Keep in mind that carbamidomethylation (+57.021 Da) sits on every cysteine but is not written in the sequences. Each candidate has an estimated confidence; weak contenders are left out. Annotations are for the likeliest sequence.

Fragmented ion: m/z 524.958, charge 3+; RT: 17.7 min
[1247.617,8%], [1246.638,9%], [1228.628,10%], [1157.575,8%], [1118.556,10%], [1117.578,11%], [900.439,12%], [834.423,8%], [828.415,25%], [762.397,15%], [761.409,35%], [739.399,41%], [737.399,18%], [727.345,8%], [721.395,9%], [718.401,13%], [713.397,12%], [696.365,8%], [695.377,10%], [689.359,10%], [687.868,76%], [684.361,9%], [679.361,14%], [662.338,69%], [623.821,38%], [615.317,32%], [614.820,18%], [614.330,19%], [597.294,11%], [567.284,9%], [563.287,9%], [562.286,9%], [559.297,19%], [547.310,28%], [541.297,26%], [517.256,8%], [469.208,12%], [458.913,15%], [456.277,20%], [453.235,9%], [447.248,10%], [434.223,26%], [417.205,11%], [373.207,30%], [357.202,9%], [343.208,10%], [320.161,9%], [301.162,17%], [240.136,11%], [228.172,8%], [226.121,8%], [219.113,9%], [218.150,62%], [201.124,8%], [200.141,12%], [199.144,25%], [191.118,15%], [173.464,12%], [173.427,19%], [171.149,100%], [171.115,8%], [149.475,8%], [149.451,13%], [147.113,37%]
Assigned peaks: y1 +K = 147.113 | y2 +A = 218.150 | y4 +SE = 434.223 | y5 +I = 547.310 | y6 +D = 662.338 | y7 +V = 761.409 | y11 = 1117.578 | y11²⁺ = 559.297 | y12 +E = 1246.638 | y12²⁺ = 623.821 | y13²⁺ +K = 687.868 | y13³⁺ = 458.913 | y14²⁺ +V = 737.399 | b2 +VV = 199.144 | b4 +KE = 456.277 | b7 +GGN = 684.361 | y2-H2O = 200.141 | y2-NH3 = 201.124 | y4-NH3 = 417.205 | y12-H2O = 1228.628 | y12-H2O²⁺ = 614.820 | y13-NH3²⁺ = 679.361 | a2 = 171.149 | internal VK = 228.172
Putative IDs: {"VVKEGGNKVDISEAK": 0.99}
Monoisotopic mass: 1571.8519 Da; Explained intensity: 56%; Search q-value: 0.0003; Precursor neutral mass: 1571.852 Da; Residues the ladder does not order: G5-N7, S12-E13

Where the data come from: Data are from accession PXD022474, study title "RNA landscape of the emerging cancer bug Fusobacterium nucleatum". Species of origin: Fusobacterium nucleatum subsp. nucleatum ATCC 23726. Experimental condition: strain: ATCC 23726. The peptides come from proteins digested with trypsin. How were the spectra acquired? On Orbitrap Fusion, using HCD.